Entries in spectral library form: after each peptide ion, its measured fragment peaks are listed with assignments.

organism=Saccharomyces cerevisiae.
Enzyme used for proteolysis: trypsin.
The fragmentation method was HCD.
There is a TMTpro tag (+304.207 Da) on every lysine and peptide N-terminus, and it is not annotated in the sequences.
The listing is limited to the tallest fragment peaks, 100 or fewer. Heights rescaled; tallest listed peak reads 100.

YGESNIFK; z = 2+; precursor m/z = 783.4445
MZ:136.0755, h:3, ann:imm. Y
MZ:173.1493, h:4
MZ:176.1594, h:3
MZ:178.3919, h:9
MZ:178.3987, h:20
MZ:179.1695, h:4
MZ:230.1697, h:47
MZ:232.1764, h:7
MZ:233.1797, h:17
MZ:248.1940, h:4
MZ:304.2294, h:3
MZ:305.2140, h:43, ann:cleaved tag
MZ:378.2672, h:5
MZ:388.2520, h:3
MZ:388.2878, h:11
MZ:406.2624, h:21
MZ:440.2826, h:18, ann:a1
MZ:451.3199, h:67, ann:y1
MZ:468.2775, h:28, ann:b1
MZ:509.3064, h:3
MZ:522.3568, h:26
MZ:525.2998, h:6, ann:b2
MZ:525.3348, h:5
MZ:526.3025, h:6
MZ:535.3188, h:5
MZ:553.3303, h:15
MZ:598.3882, h:45, ann:y2
MZ:621.4244, h:10
MZ:626.3467, h:5, ann:a3
MZ:654.3416, h:20, ann:b3
MZ:688.3975, h:7
MZ:711.4716, h:13, ann:y3
MZ:716.3919, h:13
MZ:722.4727, h:17
MZ:741.3734, h:12, ann:b4
MZ:774.9454, h:14
MZ:775.4331, h:9
MZ:812.3764, h:3
MZ:817.4404, h:7
MZ:825.5148, h:8, ann:y4
MZ:827.4218, h:7, ann:a5
MZ:837.4061, h:4, ann:b5-H2O
MZ:838.4074, h:5
MZ:845.4352, h:29
MZ:851.5144, h:13
MZ:855.4158, h:36, ann:b5
MZ:856.4180, h:45
MZ:902.4570, h:6
MZ:912.5452, h:11, ann:y5
MZ:913.5491, h:19
MZ:918.4877, h:4
MZ:928.4722, h:8
MZ:938.4730, h:4
MZ:940.5025, h:10, ann:a6
MZ:941.5067, h:18
MZ:943.4944, h:3
MZ:946.4829, h:29
MZ:968.4999, h:25, ann:b6
MZ:969.5026, h:38
MZ:1014.5778, h:11
MZ:1017.5565, h:4
MZ:1027.5408, h:12
MZ:1041.5896, h:3, ann:y6
MZ:1042.5951, h:4, ann:y6 iso1
MZ:1045.5509, h:23
MZ:1087.5684, h:3, ann:a7
MZ:1088.5748, h:11
MZ:1098.6066, h:13, ann:y7
MZ:1099.6129, h:32
MZ:1106.5599, h:4
MZ:1108.5579, h:4
MZ:1115.5665, h:10, ann:b7
MZ:1116.5759, h:54
MZ:1134.5846, h:9
MZ:1143.6333, h:3
MZ:1161.6460, h:13
MZ:1173.5763, h:3
MZ:1180.5979, h:3
MZ:1182.6091, h:4
MZ:1183.6069, h:4
MZ:1254.6495, h:5
MZ:1256.6506, h:3
MZ:1262.6798, h:28
MZ:1333.7133, h:3
MZ:1334.7135, h:13
MZ:1337.7234, h:24
MZ:1376.7250, h:5
MZ:1381.7444, h:4
MZ:1386.7544, h:4
MZ:1387.7355, h:8
MZ:1388.7302, h:13
MZ:1391.7461, h:8
MZ:1392.7407, h:11
MZ:1393.7488, h:13
MZ:1394.7499, h:16
MZ:1404.7584, h:31
MZ:1405.7535, h:94
MZ:1408.7600, h:32
MZ:1409.7604, h:66
MZ:1411.7688, h:100
Probability: 99%

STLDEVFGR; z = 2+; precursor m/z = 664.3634
MZ:116.9037, h:5
MZ:120.0806, h:7, ann:imm. F
MZ:120.4570, h:6
MZ:139.9487, h:7
MZ:142.9743, h:7
MZ:153.4842, h:6
MZ:163.5330, h:6
MZ:173.3413, h:7
MZ:175.1187, h:17, ann:y1
MZ:178.3916, h:34
MZ:178.3982, h:99
MZ:197.1280, h:7
MZ:198.1194, h:7
MZ:213.3291, h:8
MZ:277.6378, h:8
MZ:344.7464, h:10
MZ:362.1819, h:13, ann:y3-NH3
MZ:404.2819, h:11
MZ:418.2220, h:10, ann:y7^2
MZ:478.2774, h:16, ann:y4
MZ:582.0097, h:9
MZ:594.3507, h:10
MZ:606.3785, h:14, ann:b3
MZ:607.3190, h:84, ann:y5
MZ:624.8853, h:9
MZ:686.4812, h:8
MZ:721.4046, h:26, ann:b4
MZ:850.4458, h:26, ann:b5
MZ:908.1517, h:8
MZ:921.5217, h:11, ann:a6
MZ:949.5137, h:14, ann:b6
MZ:1012.2103, h:8
MZ:1098.5571, h:13
MZ:1149.5521, h:19
MZ:1155.5730, h:11
MZ:1165.5808, h:25
MZ:1166.5785, h:61
MZ:1167.5785, h:100
MZ:1170.5889, h:57
MZ:1170.6772, h:12
MZ:1171.5933, h:63
MZ:1172.5979, h:86
Probability: 99%

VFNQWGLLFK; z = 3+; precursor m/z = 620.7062
MZ:110.0715, h:2
MZ:120.0809, h:26, ann:imm. F
MZ:136.0758, h:3
MZ:143.1180, h:5, ann:int(GL-CO)
MZ:159.0917, h:93, ann:imm. W
MZ:171.1127, h:3, ann:int(GL)
MZ:175.1190, h:3
MZ:178.3917, h:6
MZ:178.3983, h:25
MZ:187.0864, h:2
MZ:199.1802, h:3
MZ:213.0870, h:4
MZ:227.0817, h:2
MZ:230.1134, h:14
MZ:230.1701, h:13
MZ:233.1648, h:6
MZ:233.1801, h:4
MZ:244.1082, h:10, ann:int(WG)
MZ:258.6405, h:2
MZ:262.1189, h:5, ann:int(FN)
MZ:270.1237, h:2
MZ:284.1647, h:2
MZ:299.6985, h:3, ann:y2^2
MZ:305.2143, h:15, ann:cleaved tag
MZ:321.2097, h:4
MZ:323.2256, h:2
MZ:333.2013, h:12
MZ:341.7145, h:3
MZ:342.2155, h:5
MZ:358.1969, h:3
MZ:373.1506, h:5
MZ:376.2883, h:8, ann:a1
MZ:388.2877, h:4
MZ:390.3037, h:2
MZ:397.2302, h:9
MZ:404.2831, h:60, ann:b1
MZ:418.2986, h:3
MZ:423.2262, h:3
MZ:431.7413, h:5
MZ:450.3170, h:3
MZ:451.3204, h:70, ann:y1
MZ:459.2465, h:6
MZ:459.7476, h:9
MZ:468.2613, h:7
MZ:473.7437, h:2
MZ:476.2743, h:3
MZ:481.7589, h:2
MZ:482.2596, h:2
MZ:485.2348, h:3
MZ:490.2688, h:3
MZ:496.7694, h:2
MZ:502.2604, h:3
MZ:508.3406, h:2
MZ:510.2663, h:3
MZ:510.7676, h:3
MZ:518.7808, h:13
MZ:519.2819, h:14
MZ:523.3566, h:2, ann:a2
MZ:548.3718, h:2
MZ:551.3517, h:30, ann:b2
MZ:564.4055, h:2
MZ:568.3781, h:2
MZ:598.3888, h:100, ann:y2
MZ:604.6625, h:2
MZ:613.2928, h:4
MZ:665.3943, h:29, ann:b3
MZ:668.3533, h:2
MZ:681.3340, h:2
MZ:682.4199, h:9
MZ:711.4728, h:35, ann:y3
MZ:723.3870, h:2
MZ:760.3635, h:3
MZ:765.4572, h:7, ann:a4
MZ:776.4218, h:3, ann:b4-NH3
MZ:793.3961, h:3
MZ:793.4525, h:77, ann:b4
MZ:824.5565, h:5, ann:y4
MZ:825.5595, h:5, ann:y4 iso1
MZ:850.4719, h:3
MZ:853.4728, h:2
MZ:879.5043, h:2
MZ:881.5766, h:10, ann:y5
MZ:882.5811, h:11, ann:y5 iso1
MZ:890.4673, h:6
MZ:891.4700, h:6
MZ:907.4950, h:30
MZ:951.5363, h:2, ann:a5
MZ:952.5400, h:4
MZ:979.5305, h:5, ann:b5
MZ:980.5356, h:7
MZ:1019.5300, h:6, ann:b6-NH3
MZ:1036.5516, h:30, ann:b6
MZ:1037.5549, h:41
MZ:1043.5793, h:2
MZ:1121.6490, h:3, ann:a7
MZ:1122.6471, h:4, ann:a7 iso1
MZ:1149.6332, h:5, ann:b7
MZ:1150.6365, h:10
MZ:1319.3770, h:2
MZ:1472.5562, h:2
Probability: 99%

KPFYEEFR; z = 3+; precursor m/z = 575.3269
MZ:110.0713, h:5
MZ:112.0869, h:3, ann:imm. R-NH3
MZ:120.0807, h:13, ann:imm. F
MZ:136.0756, h:14, ann:imm. Y
MZ:158.0922, h:13, ann:y1-NH3
MZ:175.1186, h:34, ann:y1
MZ:178.3969, h:37
MZ:190.0972, h:5
MZ:217.1333, h:4
MZ:230.1697, h:19
MZ:232.1765, h:5
MZ:233.1800, h:7
MZ:245.1282, h:7
MZ:305.1604, h:12, ann:y2-NH3
MZ:305.2141, h:23, ann:cleaved tag
MZ:321.2092, h:4
MZ:322.1870, h:68, ann:y2
MZ:322.2407, h:4
MZ:323.2247, h:9
MZ:355.2645, h:20
MZ:369.2618, h:29, ann:b1^2
MZ:388.2877, h:13
MZ:392.2461, h:4
MZ:404.2831, h:5
MZ:408.1911, h:4, ann:int(PFY)
MZ:418.2976, h:7
MZ:440.2717, h:5
MZ:451.2295, h:15, ann:y3
MZ:451.3198, h:37
MZ:461.3057, h:5
MZ:491.3223, h:12, ann:b3^2
MZ:537.2343, h:4, ann:int(PFYE)
MZ:545.3061, h:3
MZ:548.3371, h:4
MZ:550.3163, h:7
MZ:552.3145, h:4
MZ:558.8568, h:4
MZ:564.4036, h:6
MZ:572.8553, h:8, ann:b4^2
MZ:580.2710, h:4, ann:y4
MZ:581.3954, h:5
MZ:582.3975, h:10
MZ:623.3792, h:5
MZ:637.3759, h:23, ann:b5^2
MZ:666.2770, h:9, ann:int(PFYEE)
MZ:687.8979, h:4
MZ:701.8968, h:23, ann:b6^2
MZ:743.3328, h:10, ann:y5
MZ:746.4011, h:4
MZ:747.9044, h:9
MZ:752.4250, h:4
MZ:753.4283, h:8
MZ:775.9178, h:4
MZ:776.4147, h:10
MZ:781.4204, h:18
MZ:781.9189, h:55
MZ:782.4185, h:73
MZ:783.9229, h:46
MZ:784.4249, h:58
MZ:784.9268, h:71
MZ:784.9770, h:4
MZ:795.9194, h:5
MZ:796.9166, h:5
MZ:797.9183, h:6
MZ:813.3478, h:4, ann:int(PFYEEF)
MZ:890.4017, h:7, ann:y6
MZ:970.4299, h:10, ann:y7-NH3
MZ:987.4550, h:100, ann:y7
MZ:1034.9540, h:4
MZ:1116.6129, h:6
MZ:1242.6429, h:5
MZ:1246.6583, h:5
MZ:1259.6243, h:4
MZ:1330.6603, h:5
MZ:1337.6766, h:4
MZ:1341.6715, h:4
MZ:1384.6687, h:9
MZ:1389.7136, h:3
MZ:1390.6962, h:4
MZ:1391.6940, h:4
MZ:1392.6963, h:5
MZ:1395.7166, h:4
MZ:1396.7063, h:6
MZ:1397.7117, h:6
MZ:1399.6990, h:13
MZ:1401.6925, h:48
MZ:1403.6915, h:33
MZ:1407.7153, h:12
MZ:1409.7131, h:37
MZ:1411.7188, h:33
MZ:1413.7275, h:41
MZ:1415.7281, h:36
MZ:1429.6897, h:5
MZ:1431.6821, h:6
MZ:1432.6918, h:7
MZ:1434.6940, h:4
MZ:1437.7070, h:8
MZ:1439.7156, h:8
MZ:1441.7245, h:7
MZ:1442.7288, h:8
Probability: 99%